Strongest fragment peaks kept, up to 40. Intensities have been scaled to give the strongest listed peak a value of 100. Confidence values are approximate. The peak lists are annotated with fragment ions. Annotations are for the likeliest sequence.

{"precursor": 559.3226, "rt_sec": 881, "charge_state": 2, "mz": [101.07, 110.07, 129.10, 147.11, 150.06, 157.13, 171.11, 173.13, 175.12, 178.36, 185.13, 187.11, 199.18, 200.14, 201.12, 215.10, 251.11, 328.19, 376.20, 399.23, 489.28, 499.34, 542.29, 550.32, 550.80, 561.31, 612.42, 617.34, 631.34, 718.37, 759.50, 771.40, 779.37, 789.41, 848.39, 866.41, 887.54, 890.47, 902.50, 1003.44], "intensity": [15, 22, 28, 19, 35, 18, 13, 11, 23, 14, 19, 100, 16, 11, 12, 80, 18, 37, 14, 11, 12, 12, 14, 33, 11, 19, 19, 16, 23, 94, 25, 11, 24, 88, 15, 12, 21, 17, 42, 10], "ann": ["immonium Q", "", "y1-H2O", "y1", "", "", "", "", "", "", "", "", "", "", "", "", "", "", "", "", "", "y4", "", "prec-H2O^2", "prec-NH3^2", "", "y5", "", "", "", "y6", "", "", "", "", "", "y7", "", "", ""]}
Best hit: ETQFIRPVK, fairly confident, 90%
Molecular formula: C51H84N14O14; Calculated mass: 1116.6291 Da; Precursor error: +1.3 ppm; Share of listed intensity explained: 18%; Source protein: Glycine--tRNA ligase beta subunit (glyS, Q9KVW8); Organism: Vibrio cholerae; Precursor neutral mass: 1116.631 Da; Stretches of unproven order: E1-T2, R6-V8
Likely co-fragmented peptide: DVLASAPTGTGK, 2+, precursor 558.80. Ions: b2 215.10 | b3 328.19 | b4 399.23 | y8 718.37 | y9 789.41 | y10 902.50

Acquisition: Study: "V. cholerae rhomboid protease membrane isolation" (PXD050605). The sample is from Vibrio cholerae O1 biovar El Tor str. N16961. Digestion: trypsin. Acquisition instrument: Orbitrap Fusion Lumos.